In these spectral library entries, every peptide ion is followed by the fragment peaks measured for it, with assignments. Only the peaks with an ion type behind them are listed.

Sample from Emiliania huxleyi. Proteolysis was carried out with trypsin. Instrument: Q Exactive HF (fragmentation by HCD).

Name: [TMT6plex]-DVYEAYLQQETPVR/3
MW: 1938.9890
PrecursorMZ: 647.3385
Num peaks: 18
102.055 5 immonium E
136.076 100 immonium Y
158.093 7 y1-NH3
175.119 30 y1
230.170 93 whole tag
345.197 14 b1
354.214 7 y3-NH3
371.240 19 y3
416.271 4 a2
420.222 4 y7-H2O++
444.266 17 b2
472.288 17 y4
601.328 7 y5
607.329 12 b3
729.389 6 y6
736.372 20 b4
807.409 23 b5
970.470 6 b6
Chance of being right: 0.99

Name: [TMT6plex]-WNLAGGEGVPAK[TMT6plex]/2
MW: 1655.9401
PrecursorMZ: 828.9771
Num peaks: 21
159.092 2 immonium W
230.170 100 whole tag
359.250 2 y1-NH3
376.276 33 y1
388.255 6 a1
416.249 11 b1
430.286 2 y2-NH3
447.313 3 y2
502.299 3 a2
530.293 20 b2
544.366 35 y3
615.381 9 a3
643.376 10 b3
700.455 3 y5
714.415 5 b4
929.503 2 a7
943.541 2 y8
957.498 4 b7
1014.520 6 b8
1085.594 2 a9
1113.593 4 b9
Chance of being right: 0.99

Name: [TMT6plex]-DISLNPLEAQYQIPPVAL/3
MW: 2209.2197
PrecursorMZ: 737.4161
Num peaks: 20
101.072 8 immonium Q
132.102 37 y1
136.076 37 immonium Y
203.139 35 y2
230.171 73 whole tag
268.166 24 int PVA
294.182 49 int PPV
340.187 33 int PLE
345.198 17 b1
365.219 41 int PPVA
399.261 12 y4
411.224 7 int PLEA
430.287 7 a2
458.282 17 b2
496.314 65 y5
527.303 12 b3-H2O
545.314 31 b3
640.388 10 b4-H2O
658.398 31 b4
772.441 100 b5
Chance of being right: 0.99

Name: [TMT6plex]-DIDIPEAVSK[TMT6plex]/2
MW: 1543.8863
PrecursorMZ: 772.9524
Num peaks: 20
199.108 4 int PE-CO
227.103 5 int PE
230.170 82 whole tag
298.140 8 int PEA
317.202 2 a1
345.197 40 b1
376.276 20 y1
397.209 2 int PEAV
430.287 9 a2
445.297 2 y2-H2O
458.281 13 b2
463.308 23 y2
562.376 6 y3
573.309 100 b3
633.414 10 y4
658.398 4 a4
686.393 9 b4
859.509 20 y6
972.594 6 y7
983.524 2 b7
Chance of being right: 0.99

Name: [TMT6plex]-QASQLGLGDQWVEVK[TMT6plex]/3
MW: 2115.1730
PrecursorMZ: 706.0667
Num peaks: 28
101.071 6 immonium Q
143.118 12 int LG-CO
159.092 80 immonium W
171.113 10 int LG
173.056 10 int GD
201.124 7 int VE-CO
228.135 4 int GLG
229.119 6 int VE
230.171 83 whole tag
244.093 6 int DQ
301.114 4 int GDQ
330.234 6 a1
343.162 4 int GLGD
358.229 19 b1
376.276 100 y1
429.267 14 b2
475.345 52 y2
498.288 7 b3-H2O
516.299 11 b3
586.377 13 y3-H2O
604.387 46 y3
616.363 5 a4
626.346 7 b4-H2O
644.357 35 b4
703.456 18 y4
757.441 11 b5
814.463 26 b6
927.546 7 b7
Chance of being right: 0.99

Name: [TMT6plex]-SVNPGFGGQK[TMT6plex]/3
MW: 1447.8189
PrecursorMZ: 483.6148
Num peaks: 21
101.071 3 immonium Q
115.051 6 int GG
120.081 95 immonium F
155.082 8 int PG
205.097 4 int GF
230.171 100 whole tag
244.158 9 y2-NH3++
289.208 5 a1
317.203 18 b1
376.276 61 y1
388.276 7 a2
416.271 21 b2
487.309 10 y2-NH3
502.319 8 a3
504.335 5 y2
530.314 72 b3
561.356 13 y3
601.352 3 y4-NH3
618.378 18 y4
627.367 4 b4
684.388 21 b5
Chance of being right: 0.99